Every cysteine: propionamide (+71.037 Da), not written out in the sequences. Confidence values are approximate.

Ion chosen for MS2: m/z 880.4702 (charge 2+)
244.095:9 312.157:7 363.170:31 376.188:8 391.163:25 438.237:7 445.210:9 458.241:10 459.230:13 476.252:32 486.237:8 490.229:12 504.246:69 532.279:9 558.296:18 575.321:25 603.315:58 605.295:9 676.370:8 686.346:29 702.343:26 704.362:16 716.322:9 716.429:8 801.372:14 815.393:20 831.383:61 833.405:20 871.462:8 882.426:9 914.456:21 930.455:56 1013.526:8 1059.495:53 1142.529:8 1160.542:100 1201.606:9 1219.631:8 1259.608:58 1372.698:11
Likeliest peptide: QVAELSECIGSALIQK
Reliability: probable
Mods: only the fixed ones | Chemical formula: C75H130N20O26S | Monoisotopic mass: 1758.9186 Da | Error: +4.1 ppm | Share of listed intensity explained: 13% | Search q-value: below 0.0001 | Protein: Long-chain-fatty-acid--CoA ligase 1 (ACSL1, P33121) | Species: Homo sapiens | Measured neutral mass: 1758.926 Da
Fragment matches:
244.095 9 n/a
312.157 7 n/a
363.170 31 n/a
376.188 8 n/a
391.163 25 n/a
438.237 7 n/a
445.210 9 n/a
458.241 10 n/a
459.230 13 n/a
476.252 32 n/a
486.237 8 n/a
490.229 12 n/a
504.246 69 n/a
532.279 9 n/a
558.296 18 y10-17^2+
575.321 25 n/a
603.315 58 n/a
605.295 9 n/a
676.370 8 n/a
686.346 29 n/a
702.343 26 n/a
704.362 16 n/a
716.322 9 n/a
716.429 8 y7
801.372 14 n/a
815.393 20 n/a
831.383 61 n/a
833.405 20 n/a
871.462 8 precursor-18^2+
882.426 9 n/a
914.456 21 n/a
930.455 56 n/a
1013.526 8 n/a
1059.495 53 n/a
1142.529 8 n/a
1160.542 100 n/a
1201.606 9 y11-18
1219.631 8 y11
1259.608 58 b12
1372.698 11 b13

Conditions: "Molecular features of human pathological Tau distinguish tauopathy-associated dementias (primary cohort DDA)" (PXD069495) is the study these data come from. Source species: Homo sapiens. Sample conditions: material: cerebral cortex; clinical group: Alzheimer disease; extract: sarkosyl-insoluble fraction. The digest was prepared with trypsin. MS used: timsTOF Pro.